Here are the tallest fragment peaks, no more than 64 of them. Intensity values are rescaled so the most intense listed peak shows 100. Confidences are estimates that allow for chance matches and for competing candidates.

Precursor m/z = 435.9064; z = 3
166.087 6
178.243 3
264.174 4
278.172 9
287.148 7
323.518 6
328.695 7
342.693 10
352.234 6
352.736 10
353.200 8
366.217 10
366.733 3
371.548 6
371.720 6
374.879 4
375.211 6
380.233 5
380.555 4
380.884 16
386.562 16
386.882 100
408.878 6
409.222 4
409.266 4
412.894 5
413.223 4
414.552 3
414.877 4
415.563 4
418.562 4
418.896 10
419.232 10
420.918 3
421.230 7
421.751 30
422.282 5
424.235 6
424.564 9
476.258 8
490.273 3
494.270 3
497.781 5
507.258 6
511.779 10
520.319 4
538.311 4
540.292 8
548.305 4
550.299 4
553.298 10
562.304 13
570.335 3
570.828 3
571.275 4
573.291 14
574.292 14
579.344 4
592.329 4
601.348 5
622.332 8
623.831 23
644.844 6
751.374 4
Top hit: RRLEEQRATF - 0.90
Molecular formula: C55H92N20O17
Explained intensity: 14%
Bond coverage: 4 of 9
Protein match: G-protein-signaling modulator 3 (GPSM3, Q9Y4H4)
Taxon: Homo sapiens
Neutral mass: 1304.697 Da
Order not shown by the fragments: R1-E4, R7-T9
Ion assignments:
166.087 y1
494.270 y4
622.332 y5
751.374 y6
278.172 b4^2+
342.693 b5^2+
476.258 y4-H2O
409.266 b3-NH3
538.311 b4-NH3
511.779 b8-NH3^2+
562.304 b9-NH3^2+

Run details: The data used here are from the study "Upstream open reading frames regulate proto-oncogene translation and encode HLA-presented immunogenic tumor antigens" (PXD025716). Sample origin: Homo sapiens. The sample: material: CD34-enriched hematopoietic progenitor cells from mobilized blood; clinical group: benign (no hematological malignancy); extract: HLA class I peptides (W6/32 immunoaffinity); method: nano-LC-MS/MS, Orbitrap Fusion Lumos, CID, positive. Protease digestion: not performed. MS/MS fragmentation: CID.